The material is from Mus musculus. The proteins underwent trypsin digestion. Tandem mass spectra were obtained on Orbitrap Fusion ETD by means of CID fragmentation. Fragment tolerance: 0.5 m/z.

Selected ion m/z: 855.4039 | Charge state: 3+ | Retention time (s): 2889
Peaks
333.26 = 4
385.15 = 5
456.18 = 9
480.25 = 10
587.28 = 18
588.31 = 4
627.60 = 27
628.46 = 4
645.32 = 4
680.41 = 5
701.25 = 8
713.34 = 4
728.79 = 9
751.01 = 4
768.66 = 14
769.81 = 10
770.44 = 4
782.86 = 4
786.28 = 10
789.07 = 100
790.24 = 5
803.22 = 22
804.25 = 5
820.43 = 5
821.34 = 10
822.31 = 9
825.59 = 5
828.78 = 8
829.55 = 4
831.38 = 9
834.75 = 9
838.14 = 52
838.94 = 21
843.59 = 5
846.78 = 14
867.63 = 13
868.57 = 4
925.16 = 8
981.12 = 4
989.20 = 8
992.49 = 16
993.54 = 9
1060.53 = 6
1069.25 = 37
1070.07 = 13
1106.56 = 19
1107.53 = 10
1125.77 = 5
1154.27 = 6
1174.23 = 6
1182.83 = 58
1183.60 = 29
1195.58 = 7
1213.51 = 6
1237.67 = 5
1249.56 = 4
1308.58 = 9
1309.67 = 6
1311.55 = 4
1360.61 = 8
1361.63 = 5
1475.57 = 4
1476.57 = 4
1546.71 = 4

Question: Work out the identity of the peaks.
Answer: y11^2+ at 627.60 | y13^2+ +SD at 728.79 | y14^2+ +D at 786.28 | y15^2+ +Y at 867.63 | y16^2+ +D at 925.16 | y17^2+ +Q at 989.20 | y18^2+ +C[+57.0215] at 1069.25 | y20^2+ +GI at 1154.27 | y21^2+ +G at 1182.83 | y21^3+ at 789.07 | b8 at 831.38 | b12 at 1311.55 | b22^2+ at 1195.58

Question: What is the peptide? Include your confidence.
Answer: TVGGIC[+57.0215]QDYDSDKRFPAFGFGAR - confident, 99%

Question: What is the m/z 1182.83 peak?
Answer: Peak at m/z 1182.83, assigned y21^2+: the last 21 residues (GGICQDYDSDKRFPAFGFGAR), charge 2+.

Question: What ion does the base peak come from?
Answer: For m/z 789.07, the assignment is y21^3+: the last 21 residues (GGICQDYDSDKRFPAFGFGAR), charge 3+.

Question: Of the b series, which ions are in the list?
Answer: b8, b12 and b22.

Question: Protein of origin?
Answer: Copine-6 (Cpne6, Q9Z140), residues 343 to 365.